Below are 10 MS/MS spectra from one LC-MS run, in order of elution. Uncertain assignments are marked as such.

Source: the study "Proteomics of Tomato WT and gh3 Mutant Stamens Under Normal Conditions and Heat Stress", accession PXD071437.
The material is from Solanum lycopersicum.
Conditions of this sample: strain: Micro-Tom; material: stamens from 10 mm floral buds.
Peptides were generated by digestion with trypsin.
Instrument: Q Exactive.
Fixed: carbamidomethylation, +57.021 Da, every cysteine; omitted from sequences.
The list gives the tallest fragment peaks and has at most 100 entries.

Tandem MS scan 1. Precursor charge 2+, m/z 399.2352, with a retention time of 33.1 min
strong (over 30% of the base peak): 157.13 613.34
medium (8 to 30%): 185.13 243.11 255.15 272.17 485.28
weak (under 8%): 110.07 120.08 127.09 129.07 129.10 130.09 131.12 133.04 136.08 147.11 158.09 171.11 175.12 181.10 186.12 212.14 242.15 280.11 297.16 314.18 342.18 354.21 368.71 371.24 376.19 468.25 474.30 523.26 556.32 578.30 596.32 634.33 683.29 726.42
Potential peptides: {"AIGANVPR": "99%"}
Chemical formula: C34H60N12O10 | Monoisotopic mass: 796.4555 Da
What each peak is: 129.07 (int. GA), 157.13 (a2), 158.09 (y1-NH3), 171.11 (int. IG), 175.12 (y1), 185.13 (b2), 242.15 (b3), 243.11 (int. GAN), 255.15 (y2-NH3), 272.17 (y2), 342.18 (int. GANV), 354.21 (y3-NH3), 371.24 (y3), 468.25 (y4-NH3), 485.28 (y4), 556.32 (y5), 596.32 (y6-NH3), 613.34 (y6), 726.42 (y7)

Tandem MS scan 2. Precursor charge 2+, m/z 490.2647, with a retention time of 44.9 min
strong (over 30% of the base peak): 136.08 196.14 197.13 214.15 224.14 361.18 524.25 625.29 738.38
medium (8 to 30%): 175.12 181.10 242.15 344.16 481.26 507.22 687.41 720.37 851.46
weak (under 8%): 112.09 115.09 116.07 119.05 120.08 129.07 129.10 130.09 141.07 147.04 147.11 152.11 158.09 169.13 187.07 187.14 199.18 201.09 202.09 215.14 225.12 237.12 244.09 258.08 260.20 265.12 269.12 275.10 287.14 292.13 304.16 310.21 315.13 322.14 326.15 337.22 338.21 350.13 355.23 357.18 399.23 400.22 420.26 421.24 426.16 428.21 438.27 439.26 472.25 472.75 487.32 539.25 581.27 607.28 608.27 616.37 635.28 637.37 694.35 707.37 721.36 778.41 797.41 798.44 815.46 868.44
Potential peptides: {"QLLTYGER": "99%"}
Chemical formula: C43H70N12O14 | Monoisotopic mass: 978.5134 Da
What each peak is: 112.09 (imm. R-NH3), 136.08 (imm. Y), 158.09 (y1-NH3), 175.12 (y1), 187.07 (int. GE), 187.14 (int. LT-CO), 197.13 (int. LT-H2O), 214.15 (a2), 215.14 (int. LT), 224.14 (b2-H2O), 225.12 (b2-NH3), 237.12 (int. TY-CO), 242.15 (b2), 265.12 (int. TY), 287.14 (y2-NH3), 304.16 (y2), 322.14 (int. TYG), 337.22 (b3-H2O), 338.21 (b3-NH3), 344.16 (y3-NH3), 350.13 (int. YGE), 355.23 (b3), 361.18 (y3), 438.27 (b4-H2O), 439.26 (b4-NH3), 481.26 (p-H2O²⁺), 507.22 (y4-NH3), 524.25 (y4), 607.28 (y5-H2O), 608.27 (y5-NH3), 625.29 (y5), 720.37 (y6-H2O), 721.36 (y6-NH3), 738.38 (y6), 851.46 (y7)

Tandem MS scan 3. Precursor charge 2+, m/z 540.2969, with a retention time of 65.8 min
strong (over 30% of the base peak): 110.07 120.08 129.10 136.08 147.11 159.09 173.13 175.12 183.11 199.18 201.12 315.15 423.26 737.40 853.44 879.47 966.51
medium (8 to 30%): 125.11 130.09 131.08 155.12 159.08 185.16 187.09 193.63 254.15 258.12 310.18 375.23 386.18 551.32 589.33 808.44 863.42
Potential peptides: {"LSAAWQLYK": "99%"}
Chemical formula: C52H78N12O13 | Monoisotopic mass: 1078.5811 Da
What each peak is: 129.10 (y1-H2O), 130.09 (y1-NH3), 131.08 (int. SA-CO), 136.08 (imm. Y), 147.11 (y1), 159.08 (int. SA), 159.09 (imm. W), 173.13 (a2), 183.11 (b2-H2O), 201.12 (b2), 254.15 (b3-H2O), 258.12 (int. AW), 310.18 (y2), 315.15 (int. WQ), 386.18 (int. AWQ), 423.26 (y3), 551.32 (y4), 737.40 (y5), 808.44 (y6), 879.47 (y7), 966.51 (y8)

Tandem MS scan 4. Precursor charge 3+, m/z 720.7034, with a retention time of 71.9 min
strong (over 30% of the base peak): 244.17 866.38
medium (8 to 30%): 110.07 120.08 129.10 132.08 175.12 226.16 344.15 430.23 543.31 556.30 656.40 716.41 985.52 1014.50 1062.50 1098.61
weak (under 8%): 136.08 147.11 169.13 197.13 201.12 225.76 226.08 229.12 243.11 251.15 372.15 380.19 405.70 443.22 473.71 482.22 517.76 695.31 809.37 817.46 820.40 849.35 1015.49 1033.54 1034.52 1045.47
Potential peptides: {"NQEVHSNGPVLDDVLLADPK": "99%"}
Chemical formula: C93H150N26O33 | Monoisotopic mass: 2159.0859 Da | Species: Solanum lycopersicum
What each peak is: 110.07 (imm. H), 129.10 (y1-H2O), 147.11 (y1), 169.13 (int. PV-CO), 197.13 (int. PV), 201.12 (int. EV-CO), 226.08 (b2-NH3), 226.16 (y2-H2O), 229.12 (int. EV), 243.11 (b2), 244.17 (y2), 344.15 (int. LDD), 372.15 (b3), 430.23 (y4), 443.22 (int. VLDD), 473.71 (b9-NH3²⁺), 482.22 (b9²⁺), 543.31 (y5), 656.40 (y6), 695.31 (b6), 809.37 (b7), 849.35 (b8-NH3), 866.38 (b8), 985.52 (y9), 1045.47 (b10-NH3), 1062.50 (b10), 1098.61 (y10)

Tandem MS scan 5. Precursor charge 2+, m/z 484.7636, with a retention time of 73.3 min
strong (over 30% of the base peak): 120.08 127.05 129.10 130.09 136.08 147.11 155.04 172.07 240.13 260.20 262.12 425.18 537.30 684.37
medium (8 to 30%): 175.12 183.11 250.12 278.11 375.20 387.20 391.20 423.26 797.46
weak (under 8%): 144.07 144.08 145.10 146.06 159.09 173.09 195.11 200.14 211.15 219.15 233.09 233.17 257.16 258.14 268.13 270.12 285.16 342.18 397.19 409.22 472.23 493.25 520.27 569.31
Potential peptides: {"GNLFNYLK": "99%"}
Chemical formula: C46H69N11O12 | Monoisotopic mass: 967.5127 Da | Species: Solanum lycopersicum
What each peak is: 120.08 (imm. F), 129.10 (y1-H2O), 130.09 (y1-NH3), 136.08 (imm. Y), 144.08 (a2), 147.11 (y1), 155.04 (b2-NH3), 172.07 (b2), 250.12 (int. NY-CO), 257.16 (a3), 260.20 (y2), 262.12 (int. FN), 268.13 (b3-NH3), 278.11 (int. NY), 285.16 (b3), 375.20 (int. NLF), 391.20 (int. NYL), 423.26 (y3), 425.18 (int. FNY), 520.27 (y4-NH3), 537.30 (y4), 684.37 (y5), 797.46 (y6)

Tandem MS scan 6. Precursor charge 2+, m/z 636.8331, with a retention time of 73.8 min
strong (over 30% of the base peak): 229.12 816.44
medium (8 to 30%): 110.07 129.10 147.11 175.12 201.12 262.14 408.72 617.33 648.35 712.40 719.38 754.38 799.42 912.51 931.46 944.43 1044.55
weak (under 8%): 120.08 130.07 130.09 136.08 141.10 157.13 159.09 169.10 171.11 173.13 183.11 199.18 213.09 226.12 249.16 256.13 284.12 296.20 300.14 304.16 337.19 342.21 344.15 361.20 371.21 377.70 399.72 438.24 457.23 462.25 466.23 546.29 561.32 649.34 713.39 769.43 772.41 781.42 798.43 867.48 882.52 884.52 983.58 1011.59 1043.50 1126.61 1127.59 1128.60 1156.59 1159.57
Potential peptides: {"LDIDPASVTWR": "99%"}
Chemical formula: C57H89N15O18 | Monoisotopic mass: 1271.6510 Da | Species: Solanum lycopersicum
What each peak is: 141.10 (int. PA-CO), 159.09 (imm. W), 169.10 (int. PA), 175.12 (y1), 201.12 (a2), 213.09 (int. DP), 229.12 (b2), 256.13 (int. PAS), 284.12 (int. DPA), 342.21 (b3), 344.15 (int. DID), 361.20 (y2), 399.72 (y7-H2O²⁺), 408.72 (y7²⁺), 457.23 (b4), 462.25 (y3), 466.23 (y8²⁺), 561.32 (y4), 648.35 (y5), 719.38 (y6), 798.43 (y7-H2O), 799.42 (y7-NH3), 816.44 (y7), 931.46 (y8), 1044.55 (y9), 1159.57 (y10)

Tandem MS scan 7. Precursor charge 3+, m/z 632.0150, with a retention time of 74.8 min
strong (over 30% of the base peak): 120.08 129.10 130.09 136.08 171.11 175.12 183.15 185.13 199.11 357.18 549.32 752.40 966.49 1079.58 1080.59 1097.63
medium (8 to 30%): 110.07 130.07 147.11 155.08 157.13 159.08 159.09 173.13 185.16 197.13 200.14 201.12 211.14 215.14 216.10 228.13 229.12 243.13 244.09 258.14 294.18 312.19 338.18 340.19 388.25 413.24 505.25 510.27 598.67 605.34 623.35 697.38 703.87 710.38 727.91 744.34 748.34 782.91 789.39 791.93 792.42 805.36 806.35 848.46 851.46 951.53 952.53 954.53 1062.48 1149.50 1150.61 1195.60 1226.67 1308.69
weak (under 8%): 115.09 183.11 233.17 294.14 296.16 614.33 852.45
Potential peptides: {"TPLENLEPVLREDIQK": "90%"}
Chemical formula: C83H140N22O28 | Monoisotopic mass: 1893.0207 Da
What each peak is: 129.10 (y1-H2O), 130.09 (y1-NH3), 147.11 (y1), 171.11 (a2), 199.11 (b2), 258.14 (y2-NH3), 294.18 (b3-H2O), 312.19 (b3), 340.19 (int. PLE), 357.18 (int. LEN), 388.25 (y3), 549.32 (y9²⁺), 710.38 (int. PVLRED), 791.93 (y13²⁺), 792.42 (y13²⁺ M+1), 848.46 (y14²⁺), 1097.63 (y9), 1226.67 (y10)

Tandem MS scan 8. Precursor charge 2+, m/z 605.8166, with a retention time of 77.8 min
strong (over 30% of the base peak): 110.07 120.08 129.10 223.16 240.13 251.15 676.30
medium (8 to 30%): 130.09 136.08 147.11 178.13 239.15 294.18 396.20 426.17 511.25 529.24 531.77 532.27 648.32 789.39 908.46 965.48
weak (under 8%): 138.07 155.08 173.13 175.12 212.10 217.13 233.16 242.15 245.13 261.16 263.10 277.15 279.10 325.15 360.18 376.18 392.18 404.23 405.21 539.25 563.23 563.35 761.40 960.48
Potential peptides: {"HIYDFIQKF": "99%"}
Chemical formula: C60H83N13O14 | Monoisotopic mass: 1209.6182 Da
What each peak is: 110.07 (imm. H), 120.08 (imm. F), 136.08 (imm. Y), 223.16 (a2), 233.16 (int. FI-CO), 242.15 (int. IQ), 251.15 (b2), 261.16 (int. FI), 263.10 (int. DF), 277.15 (y2-NH3), 294.18 (y2), 376.18 (int. DFI), 392.18 (int. IYD), 396.20 (b3-H2O), 404.23 (y3-H2O), 405.21 (y3-NH3), 426.17 (int. YDF), 529.24 (b4), 539.25 (int. IYDF), 676.30 (b5), 761.40 (a6), 789.39 (b6), 960.48 (y7)

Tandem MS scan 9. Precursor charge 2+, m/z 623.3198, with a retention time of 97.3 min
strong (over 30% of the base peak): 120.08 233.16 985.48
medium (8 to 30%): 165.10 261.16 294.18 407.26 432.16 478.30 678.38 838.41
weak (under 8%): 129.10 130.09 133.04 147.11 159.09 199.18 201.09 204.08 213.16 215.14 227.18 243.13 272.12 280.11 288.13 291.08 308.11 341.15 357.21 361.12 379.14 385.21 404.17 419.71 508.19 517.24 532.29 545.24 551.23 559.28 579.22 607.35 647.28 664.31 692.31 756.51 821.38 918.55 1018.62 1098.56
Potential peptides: {"FLFCAEALFK": "99%"}
Chemical formula: C61H88N12O14S | Monoisotopic mass: 1244.6264 Da
What each peak is: 120.08 (imm. F), 129.10 (y1-H2O), 130.09 (y1-NH3), 133.04 (imm. C(cam)), 147.11 (y1), 201.09 (int. AE), 233.16 (a2), 261.16 (b2), 272.12 (int. AEA), 280.11 (int. FC-CO), 294.18 (y2), 308.11 (int. FC), 361.12 (int. CAE), 379.14 (int. FCA), 385.21 (int. AEAL), 407.26 (y3), 419.71 (y7²⁺), 432.16 (int. CAEA), 478.30 (y4), 508.19 (int. FCAE), 607.35 (y5), 678.38 (y6), 821.38 (y7-NH3), 838.41 (y7), 985.48 (y8), 1098.56 (y9)

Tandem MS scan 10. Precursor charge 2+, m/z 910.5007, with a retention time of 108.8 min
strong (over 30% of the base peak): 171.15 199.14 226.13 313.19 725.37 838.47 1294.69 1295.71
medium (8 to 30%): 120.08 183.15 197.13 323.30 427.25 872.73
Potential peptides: {"VVLDVGAGTGILSLFCAK": "60%"}
What each peak is: 120.08 (imm. F), 171.15 (a2), 199.14 (b2), 427.25 (b4), 725.37 (y6), 1294.69 (y13)